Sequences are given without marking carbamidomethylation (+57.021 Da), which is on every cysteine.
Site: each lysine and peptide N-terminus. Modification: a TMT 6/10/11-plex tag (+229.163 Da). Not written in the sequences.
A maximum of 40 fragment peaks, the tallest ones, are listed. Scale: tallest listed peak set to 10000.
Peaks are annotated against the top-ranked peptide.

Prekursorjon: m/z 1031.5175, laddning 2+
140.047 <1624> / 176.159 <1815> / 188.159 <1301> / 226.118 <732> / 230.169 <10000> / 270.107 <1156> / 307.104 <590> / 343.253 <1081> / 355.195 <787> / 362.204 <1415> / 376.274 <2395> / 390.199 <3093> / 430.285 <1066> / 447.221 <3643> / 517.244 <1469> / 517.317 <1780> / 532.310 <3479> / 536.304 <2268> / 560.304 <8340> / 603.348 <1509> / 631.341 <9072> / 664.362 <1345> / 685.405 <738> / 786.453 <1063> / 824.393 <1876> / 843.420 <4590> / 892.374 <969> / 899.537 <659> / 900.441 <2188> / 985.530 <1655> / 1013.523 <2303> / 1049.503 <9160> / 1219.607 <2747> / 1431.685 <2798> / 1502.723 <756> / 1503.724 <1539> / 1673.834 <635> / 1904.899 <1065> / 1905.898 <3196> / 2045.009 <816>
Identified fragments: 376.274 (y1), 536.304 (y2), 664.362 (y3), 824.393 (y4), 1049.503 (y6), 1219.607 (y8), 1431.685 (y10), 1502.723 (y11), 390.199 (b1), 447.221 (b2), 560.304 (b3), 631.341 (b4), 843.420 (b6), 900.441 (b7), 1013.523 (b8), 362.204 (a1), 532.310 (a3), 603.348 (a4), 985.530 (a8), 226.118 (PQ internal), 270.107 (PDG internal), 230.169 (tag ion)
Best match: CGLAPDGLPQCQCK - very strong
Modified residues: only the fixed ones; Formula: C80[13C]8H146N22[15N]2O26S3; Calculated mass: 2061.0211 Da; Mass error: -0.3 ppm; Backbone bonds with an ion: 11 of 13; Source protein: EGF-like domain-containing protein (NEMVEDRAFT_v1g193237, A7ST24); Organism: Nematostella vectensis; Residues whose order the peaks leave open: P5-D6, P9-Q10

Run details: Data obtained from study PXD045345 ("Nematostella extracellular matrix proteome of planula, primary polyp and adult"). Origin (species): Nematostella vectensis. Sample conditions: material: decellularized mesoglea (extracellular matrix). The protein sample was treated with trypsin for digestion. The experiment used Q Exactive as its mass spectrometer.